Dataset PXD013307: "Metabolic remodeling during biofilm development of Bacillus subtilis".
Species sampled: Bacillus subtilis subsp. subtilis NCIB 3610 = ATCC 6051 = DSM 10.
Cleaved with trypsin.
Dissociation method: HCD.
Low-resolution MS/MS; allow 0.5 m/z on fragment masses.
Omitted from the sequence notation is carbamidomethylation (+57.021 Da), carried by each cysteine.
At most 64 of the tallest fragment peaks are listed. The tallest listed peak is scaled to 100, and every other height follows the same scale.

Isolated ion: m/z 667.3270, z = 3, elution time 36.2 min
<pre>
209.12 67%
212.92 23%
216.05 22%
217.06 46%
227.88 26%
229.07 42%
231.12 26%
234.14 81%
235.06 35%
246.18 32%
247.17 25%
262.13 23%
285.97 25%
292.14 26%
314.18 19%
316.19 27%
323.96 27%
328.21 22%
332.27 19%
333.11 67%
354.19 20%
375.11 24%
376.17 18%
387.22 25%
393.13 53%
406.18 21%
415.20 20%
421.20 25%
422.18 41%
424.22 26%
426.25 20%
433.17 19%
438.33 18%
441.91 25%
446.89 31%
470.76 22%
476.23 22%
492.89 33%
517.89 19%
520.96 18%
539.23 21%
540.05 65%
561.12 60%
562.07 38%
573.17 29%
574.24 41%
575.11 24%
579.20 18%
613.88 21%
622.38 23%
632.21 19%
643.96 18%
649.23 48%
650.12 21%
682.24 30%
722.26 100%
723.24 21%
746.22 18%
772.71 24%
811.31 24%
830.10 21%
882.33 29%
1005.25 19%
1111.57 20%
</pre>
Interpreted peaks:
- y2-H2O, 216.05
- y2, 234.14
- a3, 314.18
- b3-H2O, 323.96
- y3, 333.11
- b5-H2O, 540.05
- y5, 561.12
- y6, 632.21
- y13^2, 722.26
- y14^2, 772.71
- y15^2, 830.10
Possible identities:
1. EPDDTPVRLTDEAPMVSK, probability 0.90
Modified residues: none
Elemental formula: C84H138N22O32S
Theoretical neutral mass: 1998.9568 Da
Error: +1.2 ppm
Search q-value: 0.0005
Protein match: DEAD-box ATP-dependent RNA helicase CshA (cshA, P96614)
Residues: 426-443
Taxon: Bacillus subtilis
Order taken from the database: E1-D3, P6-E12, P14-M15, S17-K18